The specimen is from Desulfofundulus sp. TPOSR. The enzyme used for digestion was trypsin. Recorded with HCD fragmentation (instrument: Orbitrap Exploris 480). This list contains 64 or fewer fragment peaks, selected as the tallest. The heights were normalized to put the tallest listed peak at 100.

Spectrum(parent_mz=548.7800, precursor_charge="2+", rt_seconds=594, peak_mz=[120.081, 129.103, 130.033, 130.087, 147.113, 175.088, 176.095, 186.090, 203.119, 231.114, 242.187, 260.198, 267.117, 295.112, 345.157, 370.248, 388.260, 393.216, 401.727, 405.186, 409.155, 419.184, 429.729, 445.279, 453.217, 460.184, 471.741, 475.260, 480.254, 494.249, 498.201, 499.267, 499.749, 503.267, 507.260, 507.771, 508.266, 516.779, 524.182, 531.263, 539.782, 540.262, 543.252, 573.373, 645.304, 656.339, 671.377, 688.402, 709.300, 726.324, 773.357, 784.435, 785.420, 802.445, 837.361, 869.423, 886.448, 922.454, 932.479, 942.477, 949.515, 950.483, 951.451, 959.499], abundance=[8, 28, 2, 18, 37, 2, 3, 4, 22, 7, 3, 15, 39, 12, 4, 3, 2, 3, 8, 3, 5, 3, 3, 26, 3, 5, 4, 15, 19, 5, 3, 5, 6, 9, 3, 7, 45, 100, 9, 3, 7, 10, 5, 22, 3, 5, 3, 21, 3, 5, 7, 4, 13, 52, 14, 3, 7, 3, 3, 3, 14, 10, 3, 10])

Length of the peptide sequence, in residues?
Its length is 9 residues.

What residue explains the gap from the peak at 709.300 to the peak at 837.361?
The gap is 128.061, which matches glutamine (Q), residue mass 128.059.

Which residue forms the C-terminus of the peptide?
Lysine (K)

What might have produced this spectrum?
M[Oxidation]FNDKGQLK (prob. 0.99)

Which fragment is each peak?
147.113 y1+, 260.198 y2+, 388.260 y3+, 445.279 y4+, 573.373 y5+, 688.402 y6+, 802.445 y7+, 401.727 y7++, 949.515 y8+, 475.260 y8++, 295.112 b2+, 409.155 b3+, 524.182 b4+, 709.300 b6+, 837.361 b7+, 419.184 b7++, 129.103 y1-H2O+, 130.087 y1-NH3+, 242.187 y2-H2O+, 370.248 y3-H2O+, 671.377 y6-NH3+, 784.435 y7-H2O+, 785.420 y7-NH3+, 393.216 y7-NH3++, 932.479 y8-NH3+, 231.114 b2-CH4SO+, 345.157 b3-CH4SO+, 460.184 b4-CH4SO+, 645.304 b6-CH4SO+, 773.357 b7-CH4SO+, 886.448 b8-CH4SO+, 267.117 a2+, 516.779 prec-CH4SO++, 540.262 prec-NH3++, 186.090 internal-GQ, 120.081 imm(F)

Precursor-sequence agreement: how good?
Taking 548.7764 as the calculated m/z, the error equals +6.5 ppm.

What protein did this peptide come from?
ATP-dependent Clp protease ATP-binding subunit ClpX (clpX, A0A6N7ILM1, Desulfofundulus thermobenzoicus), residues 1 to 9; the same sequence is also encoded elsewhere (other genes: 1).

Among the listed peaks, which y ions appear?
y1, y2, y3, y4, y5, y6, y7 and y8.